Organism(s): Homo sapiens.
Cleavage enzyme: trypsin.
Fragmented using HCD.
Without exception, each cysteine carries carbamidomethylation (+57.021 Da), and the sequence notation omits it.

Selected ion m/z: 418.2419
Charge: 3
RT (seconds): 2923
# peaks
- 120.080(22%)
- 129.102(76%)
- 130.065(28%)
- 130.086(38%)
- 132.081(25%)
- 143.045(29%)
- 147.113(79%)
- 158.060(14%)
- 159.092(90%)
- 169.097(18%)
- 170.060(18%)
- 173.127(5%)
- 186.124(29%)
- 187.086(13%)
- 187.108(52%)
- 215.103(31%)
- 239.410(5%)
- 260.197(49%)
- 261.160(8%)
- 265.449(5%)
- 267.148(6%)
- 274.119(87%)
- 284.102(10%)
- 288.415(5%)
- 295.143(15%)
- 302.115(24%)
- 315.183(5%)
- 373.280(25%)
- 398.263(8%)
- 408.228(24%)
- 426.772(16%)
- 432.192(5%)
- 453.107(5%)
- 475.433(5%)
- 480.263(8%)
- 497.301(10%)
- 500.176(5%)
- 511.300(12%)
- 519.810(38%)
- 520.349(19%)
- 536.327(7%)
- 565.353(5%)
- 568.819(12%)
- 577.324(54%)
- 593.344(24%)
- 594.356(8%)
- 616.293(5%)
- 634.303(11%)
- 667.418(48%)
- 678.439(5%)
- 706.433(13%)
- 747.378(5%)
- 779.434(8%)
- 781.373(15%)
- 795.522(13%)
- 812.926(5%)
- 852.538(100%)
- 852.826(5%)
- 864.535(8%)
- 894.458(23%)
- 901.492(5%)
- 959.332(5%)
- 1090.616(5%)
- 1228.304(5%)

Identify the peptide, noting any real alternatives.
VDWGKFFLLK (99%)

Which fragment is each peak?
120.080 -> imm. F | 129.102 -> y1-H2O | 130.086 -> y1-NH3 | 147.113 -> y1 | 159.092 -> imm. W | 186.124 -> internal-GK | 187.108 -> a2 | 215.103 -> b2 | 260.197 -> y2 | 261.160 -> internal-FL | 267.148 -> internal-FF-CO | 274.119 -> internal-DW-CO | 295.143 -> internal-FF | 302.115 -> internal-DW | 373.280 -> y3 | 398.263 -> y6++ | 408.228 -> internal-FFL | 426.772 -> y7++ | 480.263 -> internal-GKFF | 511.300 -> y8-NH3++ | 519.810 -> y8++ | 520.349 -> y4 | 536.327 -> internal-KFFL | 577.324 -> y9++ | 667.418 -> y5 | 852.538 -> y7

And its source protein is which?
Aldehyde dehydrogenase family 3 member A2 (ALDH3A2, P51648), residues 448 to 457.